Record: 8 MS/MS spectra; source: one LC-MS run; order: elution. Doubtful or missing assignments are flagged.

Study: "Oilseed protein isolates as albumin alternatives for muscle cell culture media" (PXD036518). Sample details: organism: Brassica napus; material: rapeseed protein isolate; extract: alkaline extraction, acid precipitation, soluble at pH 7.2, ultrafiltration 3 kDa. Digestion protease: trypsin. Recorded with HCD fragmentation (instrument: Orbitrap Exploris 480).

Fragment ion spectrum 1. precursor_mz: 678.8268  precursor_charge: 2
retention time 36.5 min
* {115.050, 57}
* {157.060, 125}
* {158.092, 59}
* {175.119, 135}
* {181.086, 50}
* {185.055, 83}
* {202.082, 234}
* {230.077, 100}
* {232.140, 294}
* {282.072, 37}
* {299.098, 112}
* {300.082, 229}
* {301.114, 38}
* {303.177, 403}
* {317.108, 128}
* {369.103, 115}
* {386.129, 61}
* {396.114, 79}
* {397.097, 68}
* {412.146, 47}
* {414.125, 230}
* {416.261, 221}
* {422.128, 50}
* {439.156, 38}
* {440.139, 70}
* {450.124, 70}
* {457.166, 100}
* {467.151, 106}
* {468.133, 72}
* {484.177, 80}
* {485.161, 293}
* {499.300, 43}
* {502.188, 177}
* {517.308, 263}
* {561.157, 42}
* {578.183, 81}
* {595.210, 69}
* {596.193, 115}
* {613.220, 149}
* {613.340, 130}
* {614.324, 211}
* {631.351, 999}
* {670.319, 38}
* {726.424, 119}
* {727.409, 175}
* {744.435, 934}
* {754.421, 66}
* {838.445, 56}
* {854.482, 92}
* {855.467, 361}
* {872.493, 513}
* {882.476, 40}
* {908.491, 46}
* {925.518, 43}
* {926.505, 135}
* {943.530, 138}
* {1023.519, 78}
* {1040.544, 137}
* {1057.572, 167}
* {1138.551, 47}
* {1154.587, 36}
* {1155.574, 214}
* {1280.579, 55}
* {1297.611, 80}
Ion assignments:
| m/z | ion |
|---|---|
| 175.119 | y1 +R |
| 232.140 | y2 +G |
| 303.177 | y3 +A |
| 416.261 | y4 +L |
| 517.308 | y5 +T |
| 631.351 | y6 +N |
| 744.435 | y7 +I |
| 872.493 | y8 +Q |
| 943.530 | y9 +A |
| 1040.544 | y10 +N[-17.0265] |
| 1155.574 | y11 +D |
| 202.082 | b2 +SN |
| 317.108 | b3 +D |
| 414.125 | b4 +N[-17.0265] |
| 485.161 | b5 +A |
| 613.220 | b6 +Q |
| 158.092 | y1-NH3 |
| 499.300 | y5-H2O |
| 613.340 | y6-H2O |
| 614.324 | y6-NH3 |
| 726.424 | y7-H2O |
| 727.409 | y7-NH3 |
| 854.482 | y8-H2O |
| 855.467 | y8-NH3 |
| 925.518 | y9-H2O |
| 926.505 | y9-NH3 |
| 1023.519 | y10-NH3 |
| 1138.551 | y11-NH3 |
| 185.055 | b2-NH3 |
| 299.098 | b3-H2O |
| 300.082 | b3-NH3 |
| 396.114 | b4-H2O |
| 397.097 | b4-NH3 |
| 467.151 | b5-H2O |
| 468.133 | b5-NH3 |
| 595.210 | b6-H2O |
| 596.193 | b6-NH3 |
| 386.129 | a4 |
| 457.166 | a5 |
| 670.319 | p-NH3^2+ |
| 230.077 | int. ND |
| 412.146 | int. DN[-17.0265]AQ |
Interpretation: SNDN[-17.0265]AQINTLAGR, 75%

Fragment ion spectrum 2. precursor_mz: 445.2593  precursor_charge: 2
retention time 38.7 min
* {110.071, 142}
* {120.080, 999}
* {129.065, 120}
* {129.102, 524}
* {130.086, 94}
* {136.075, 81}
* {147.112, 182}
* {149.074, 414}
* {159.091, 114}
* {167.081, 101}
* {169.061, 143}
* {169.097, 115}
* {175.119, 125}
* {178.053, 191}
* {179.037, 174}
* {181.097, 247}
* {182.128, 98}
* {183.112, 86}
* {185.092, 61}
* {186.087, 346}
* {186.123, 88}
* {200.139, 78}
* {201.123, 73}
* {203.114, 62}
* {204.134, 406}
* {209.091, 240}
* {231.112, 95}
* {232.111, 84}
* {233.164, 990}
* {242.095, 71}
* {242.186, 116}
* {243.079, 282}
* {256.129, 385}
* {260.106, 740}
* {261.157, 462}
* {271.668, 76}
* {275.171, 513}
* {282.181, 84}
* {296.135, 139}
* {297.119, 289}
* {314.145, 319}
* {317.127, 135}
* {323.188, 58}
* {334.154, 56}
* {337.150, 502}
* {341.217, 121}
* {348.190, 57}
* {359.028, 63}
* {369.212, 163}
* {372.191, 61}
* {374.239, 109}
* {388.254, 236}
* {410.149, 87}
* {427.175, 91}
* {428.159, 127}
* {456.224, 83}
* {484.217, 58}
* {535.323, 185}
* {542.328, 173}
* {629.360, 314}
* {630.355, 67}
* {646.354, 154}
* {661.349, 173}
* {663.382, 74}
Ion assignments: no ion series assigned
Interpretation: unidentified

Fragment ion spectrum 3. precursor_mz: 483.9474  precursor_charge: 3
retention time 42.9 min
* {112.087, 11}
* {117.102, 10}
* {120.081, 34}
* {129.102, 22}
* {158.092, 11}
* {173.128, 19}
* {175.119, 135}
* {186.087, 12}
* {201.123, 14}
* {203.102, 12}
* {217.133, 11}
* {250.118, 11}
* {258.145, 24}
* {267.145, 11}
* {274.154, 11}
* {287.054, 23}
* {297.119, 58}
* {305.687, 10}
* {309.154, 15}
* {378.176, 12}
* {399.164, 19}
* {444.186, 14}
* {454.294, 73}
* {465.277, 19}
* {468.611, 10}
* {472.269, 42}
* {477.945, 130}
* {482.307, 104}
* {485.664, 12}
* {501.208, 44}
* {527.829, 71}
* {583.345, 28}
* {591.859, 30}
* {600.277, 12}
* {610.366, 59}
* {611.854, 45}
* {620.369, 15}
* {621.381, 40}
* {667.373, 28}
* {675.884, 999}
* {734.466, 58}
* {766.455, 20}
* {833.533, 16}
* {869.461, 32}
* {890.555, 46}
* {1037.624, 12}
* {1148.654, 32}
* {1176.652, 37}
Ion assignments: no ion series assigned
Interpretation: none found

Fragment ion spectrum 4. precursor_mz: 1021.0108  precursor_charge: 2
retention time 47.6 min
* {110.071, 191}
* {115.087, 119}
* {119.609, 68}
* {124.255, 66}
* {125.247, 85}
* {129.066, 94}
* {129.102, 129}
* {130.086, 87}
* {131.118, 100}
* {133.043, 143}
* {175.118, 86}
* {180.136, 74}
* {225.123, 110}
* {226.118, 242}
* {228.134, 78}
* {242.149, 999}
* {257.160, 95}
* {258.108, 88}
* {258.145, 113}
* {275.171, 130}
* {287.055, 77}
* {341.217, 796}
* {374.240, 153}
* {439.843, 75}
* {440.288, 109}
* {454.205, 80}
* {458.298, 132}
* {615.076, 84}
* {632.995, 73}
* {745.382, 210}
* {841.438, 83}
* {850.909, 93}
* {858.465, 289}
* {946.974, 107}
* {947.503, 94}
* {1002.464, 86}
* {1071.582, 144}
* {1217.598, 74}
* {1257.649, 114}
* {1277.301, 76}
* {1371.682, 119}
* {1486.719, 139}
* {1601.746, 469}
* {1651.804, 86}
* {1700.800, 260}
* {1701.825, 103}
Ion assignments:
| m/z | ion |
|---|---|
| 275.171 | y2 +QK |
| 374.240 | y3 +V |
| 745.382 | y6 +DQQ |
| 858.465 | y7 +L |
| 1071.582 | y9 +NV |
| 1257.649 | y11 +GQ[+0.9840] |
| 1371.682 | y12 +N |
| 1486.719 | y13 +D |
| 1601.746 | y14 +N[+0.9840] |
| 1700.800 | y15 +V |
| 850.909 | y15^2+ |
| 242.149 | b2 +IQ |
| 341.217 | b3 +V |
| 440.288 | b4 +V |
| 129.102 | y1-H2O |
| 130.086 | y1-NH3 |
| 257.160 | y2-H2O |
| 258.145 | y2-NH3 |
| 841.438 | y7-NH3 |
| 225.123 | b2-NH3 |
| 228.134 | int. QV |
Interpretation: IQVVN[+0.9840]DNGQ[+0.9840]NVLDQQVQK, 50% or IQVVN[+0.9840]DN[+0.9840]GQNVLDQQVQK, 45%

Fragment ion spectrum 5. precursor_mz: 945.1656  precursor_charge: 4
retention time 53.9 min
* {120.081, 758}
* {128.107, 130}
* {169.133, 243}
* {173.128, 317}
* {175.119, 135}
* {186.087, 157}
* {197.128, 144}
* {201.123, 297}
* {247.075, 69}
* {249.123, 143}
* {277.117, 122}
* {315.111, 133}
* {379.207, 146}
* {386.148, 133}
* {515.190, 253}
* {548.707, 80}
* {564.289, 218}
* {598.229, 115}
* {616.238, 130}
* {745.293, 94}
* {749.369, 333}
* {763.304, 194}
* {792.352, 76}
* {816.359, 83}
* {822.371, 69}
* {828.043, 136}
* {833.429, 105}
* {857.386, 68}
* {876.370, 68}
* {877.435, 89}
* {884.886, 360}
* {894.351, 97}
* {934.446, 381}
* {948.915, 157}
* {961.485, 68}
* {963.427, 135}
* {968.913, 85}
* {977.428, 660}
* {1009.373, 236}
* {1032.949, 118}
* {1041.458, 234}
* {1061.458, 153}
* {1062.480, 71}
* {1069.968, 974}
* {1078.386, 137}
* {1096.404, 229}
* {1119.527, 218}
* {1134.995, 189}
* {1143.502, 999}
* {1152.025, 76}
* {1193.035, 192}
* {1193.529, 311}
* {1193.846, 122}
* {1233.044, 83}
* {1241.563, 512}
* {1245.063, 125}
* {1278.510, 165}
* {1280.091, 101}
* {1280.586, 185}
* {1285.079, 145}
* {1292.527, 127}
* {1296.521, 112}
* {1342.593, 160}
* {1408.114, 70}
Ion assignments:
| m/z | ion |
|---|---|
| 175.119 | y1 +R |
| 379.207 | y3 +GF |
| 564.289 | y5 +GQ |
| 749.369 | y7 +GQ |
| 877.435 | y8 +Q |
| 934.446 | y9 +G |
| 1119.527 | y11 +GQ |
| 792.352 | y15^2+ |
| 884.886 | y17^2+ +GQ |
| 948.915 | y18^2+ +Q |
| 977.428 | y19^2+ +G |
| 1041.458 | y20^2+ +Q |
| 1069.968 | y21^2+ +G |
| 1143.502 | y22^2+ +F |
| 1193.035 | y23^2+ +V |
| 1241.563 | y24^2+ +P |
| 1285.079 | y25^2+ +S |
| 1342.593 | y26^2+ +D |
| 1408.114 | y27^2+ +M |
| 201.123 | b2 +VT |
| 816.359 | b8 |
| 963.427 | b9 +F |
| 1296.521 | b12 +MDS |
| 876.370 | y17-NH3^2+ |
| 968.913 | y19-NH3^2+ |
| 1032.949 | y20-NH3^2+ |
| 1061.458 | y21-NH3^2+ |
| 1134.995 | y22-NH3^2+ |
| 1233.044 | y24-NH3^2+ |
| 1278.510 | b12-H2O |
| 173.128 | a2 |
| 169.133 | int. PV-CO |
| 186.087 | int. GQ |
| 197.128 | int. PV |
| 247.075 | int. MD |
| 249.123 | int. TF |
| 315.111 | int. PGC[+57.0215] |
| 386.148 | int. PGC[+57.0215]A |
| 515.190 | int. PGC[+57.0215]AE |
| 616.238 | int. PGC[+57.0215]AET |
| 120.081 | F immonium |
| 1193.529 | y23^2+ M+1 |
Interpretation: VTPGC[+57.0215]AETFMDSPVFGQGQGQEQGQGQGQGQGQGFR with a sodium ion in place of a proton (+21.982 Da) (unlocalised), 90%

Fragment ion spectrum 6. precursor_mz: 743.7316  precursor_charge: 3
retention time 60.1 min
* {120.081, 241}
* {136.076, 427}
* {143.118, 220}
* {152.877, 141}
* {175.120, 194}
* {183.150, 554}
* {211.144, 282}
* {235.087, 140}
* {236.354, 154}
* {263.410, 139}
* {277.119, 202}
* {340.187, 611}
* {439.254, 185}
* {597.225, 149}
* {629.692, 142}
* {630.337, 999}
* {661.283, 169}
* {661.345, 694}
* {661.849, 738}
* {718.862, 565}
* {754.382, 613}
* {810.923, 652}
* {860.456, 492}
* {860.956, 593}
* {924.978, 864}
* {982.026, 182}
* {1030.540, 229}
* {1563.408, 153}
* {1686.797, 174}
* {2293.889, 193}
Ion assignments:
| m/z | ion |
|---|---|
| 175.120 | y1 +R |
| 860.456 | y7 |
| 661.345 | y11^2+ |
| 718.862 | y12^2+ +N[+0.9840] |
| 754.382 | y13^2+ +A |
| 810.923 | y14^2+ +I |
| 924.978 | y16^2+ +EV |
| 143.118 | a2 |
| 183.150 | int. LP-CO |
| 211.144 | int. LP |
| 340.187 | int. PLE |
| 439.254 | int. PLEV |
| 136.076 | Y immonium |
| 661.849 | y11^2+ M+1 |
Interpretation: GLPLEVIAN[+0.9840]GYQISLEEARR, 85%

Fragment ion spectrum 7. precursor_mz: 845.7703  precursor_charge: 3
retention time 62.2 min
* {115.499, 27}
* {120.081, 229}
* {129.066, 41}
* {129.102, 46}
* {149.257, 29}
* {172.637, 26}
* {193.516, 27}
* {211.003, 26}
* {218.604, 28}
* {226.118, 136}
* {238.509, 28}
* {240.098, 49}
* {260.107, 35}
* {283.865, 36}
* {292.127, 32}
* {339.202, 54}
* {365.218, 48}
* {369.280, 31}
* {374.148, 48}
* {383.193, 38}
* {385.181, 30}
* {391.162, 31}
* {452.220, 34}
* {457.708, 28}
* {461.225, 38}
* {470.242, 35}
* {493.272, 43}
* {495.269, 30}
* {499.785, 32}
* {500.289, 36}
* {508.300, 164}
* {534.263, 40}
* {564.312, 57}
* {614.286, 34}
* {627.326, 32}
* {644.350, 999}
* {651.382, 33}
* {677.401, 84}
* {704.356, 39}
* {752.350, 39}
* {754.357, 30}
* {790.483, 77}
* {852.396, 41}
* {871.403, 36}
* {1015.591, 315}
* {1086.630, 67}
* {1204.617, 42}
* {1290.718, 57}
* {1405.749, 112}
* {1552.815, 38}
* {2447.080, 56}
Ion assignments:
| m/z | ion |
|---|---|
| 365.218 | y3 +AFK |
| 493.272 | y4 +Q |
| 564.312 | y5 +A |
| 677.401 | y6 +L |
| 339.202 | y6^2+ |
| 790.483 | y7 +I |
| 1015.591 | y9 +PQ |
| 508.300 | y9^2+ |
| 1086.630 | y10 +A |
| 1290.718 | y12 +GF |
| 1405.749 | y13 +N[+0.9840] |
| 1552.815 | y14 +F |
| 385.181 | b3 +QQQ |
| 129.102 | y1-H2O |
| 499.785 | y9-NH3^2+ |
| 240.098 | b2-NH3 |
| 495.269 | b4-H2O |
| 852.396 | b7-H2O |
| 614.286 | b10-H2O^2+ |
| 752.350 | b13-NH3^2+ |
| 226.118 | int. PQ |
| 391.162 | int. N[+0.9840]GFA |
| 651.382 | int. PQILAQ |
| 120.081 | F immonium |
| 500.289 | y9-NH3^2+ M+1 |
Interpretation: QQQKQNN[+0.9840]IFN[+0.9840]GFAPQILAQAFK, 40% or QQQKQN[+0.9840]NIFN[+0.9840]GFAPQILAQAFK, 35% or QQQKQNNIFN[+0.9840]GFAPQILAQAFK picked at isotope +1, 10% or QQQKQ[+0.9840]NNIFN[+0.9840]GFAPQILAQAFK, 10%

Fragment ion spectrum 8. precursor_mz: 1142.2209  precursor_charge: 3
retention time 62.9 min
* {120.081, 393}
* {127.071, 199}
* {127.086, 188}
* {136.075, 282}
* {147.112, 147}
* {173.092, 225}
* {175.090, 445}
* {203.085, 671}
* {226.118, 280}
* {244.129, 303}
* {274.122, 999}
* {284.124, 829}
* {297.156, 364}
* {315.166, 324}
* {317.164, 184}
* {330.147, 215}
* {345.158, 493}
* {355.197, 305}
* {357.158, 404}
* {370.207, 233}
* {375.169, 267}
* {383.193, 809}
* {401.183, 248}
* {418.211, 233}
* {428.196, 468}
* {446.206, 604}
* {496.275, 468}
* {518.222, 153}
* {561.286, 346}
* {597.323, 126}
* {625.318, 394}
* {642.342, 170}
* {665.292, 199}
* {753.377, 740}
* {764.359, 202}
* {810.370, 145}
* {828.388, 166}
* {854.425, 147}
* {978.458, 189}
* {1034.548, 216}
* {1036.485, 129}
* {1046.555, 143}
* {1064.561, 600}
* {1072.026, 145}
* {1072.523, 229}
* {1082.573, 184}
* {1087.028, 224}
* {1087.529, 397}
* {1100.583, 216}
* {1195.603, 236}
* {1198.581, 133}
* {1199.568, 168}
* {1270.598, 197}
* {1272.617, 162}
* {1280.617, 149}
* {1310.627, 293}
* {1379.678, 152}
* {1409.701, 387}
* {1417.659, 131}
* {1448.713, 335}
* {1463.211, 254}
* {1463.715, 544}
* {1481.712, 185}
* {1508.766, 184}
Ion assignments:
| m/z | ion |
|---|---|
| 147.112 | y1 +K |
| 561.286 | y5 |
| 625.318 | y10^2+ |
| 1463.715 | y12 +VD |
| 203.085 | b2 +AM |
| 274.122 | b3 +A |
| 345.158 | b4 +A |
| 446.206 | b5 +T |
| 828.388 | b9 |
| 1198.581 | b12 +IEQ |
| 1100.583 | y9-H2O |
| 428.196 | b5-H2O |
| 175.090 | a2 |
| 317.164 | a4 |
| 418.211 | a5 |
| 226.118 | int. AAT-H2O |
| 244.129 | int. AAT |
| 284.124 | int. PAD |
| 375.169 | int. MAAT |
| 383.193 | int. PADV |
| 496.275 | int. PADVI |
| 518.222 | int. PDAYA |
| 665.292 | int. PDAYAF |
| 120.081 | F immonium |
| 136.075 | Y immonium |
Interpretation: AMAATPADVIEQPDAYAFVVDMPGIK[+162.0528]GDEIK, 25%